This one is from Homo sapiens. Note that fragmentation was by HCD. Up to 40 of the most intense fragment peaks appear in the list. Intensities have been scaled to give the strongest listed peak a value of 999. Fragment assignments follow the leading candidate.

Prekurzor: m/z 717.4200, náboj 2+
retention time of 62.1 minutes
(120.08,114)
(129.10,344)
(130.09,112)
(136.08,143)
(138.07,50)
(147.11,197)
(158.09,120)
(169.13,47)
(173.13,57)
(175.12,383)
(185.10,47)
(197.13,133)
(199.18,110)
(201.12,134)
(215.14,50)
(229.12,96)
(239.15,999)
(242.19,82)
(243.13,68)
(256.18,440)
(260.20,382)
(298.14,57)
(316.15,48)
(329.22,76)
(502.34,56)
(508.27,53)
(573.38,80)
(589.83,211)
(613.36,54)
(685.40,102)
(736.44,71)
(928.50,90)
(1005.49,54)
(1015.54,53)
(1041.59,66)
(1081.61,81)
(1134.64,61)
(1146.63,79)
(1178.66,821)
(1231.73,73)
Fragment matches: [(175.12, "y1"), (502.34, "y4"), (573.38, "y5"), (736.44, "y6"), (1081.61, "y9"), (1178.66, "y10"), (589.83, "y10^2"), (256.18, "b2"), (1146.63, "b10"), (158.09, "y1-NH3"), (239.15, "b2-NH3"), (1015.54, "b9-H2O"), (508.27, "b9-H2O^2"), (197.13, "TL-H2O internal"), (215.14, "TL internal"), (120.08, "imm F"), (136.08, "imm Y")]
Peptide: VRPPFTYATLIR, 99%
Molecular formula: C68H108N18O16
Theoretical neutral mass: 1432.8191 Da
Precursor error: +4.4 ppm
Cleavages seen: 7 of 11
From protein: Forkhead box protein P2 (FOXP2, O15409)
Position in protein: 503-514
Measured neutral mass: 1432.825 Da
Order not fixed by the main ion series: V1-R2, P4-T6, T9-L10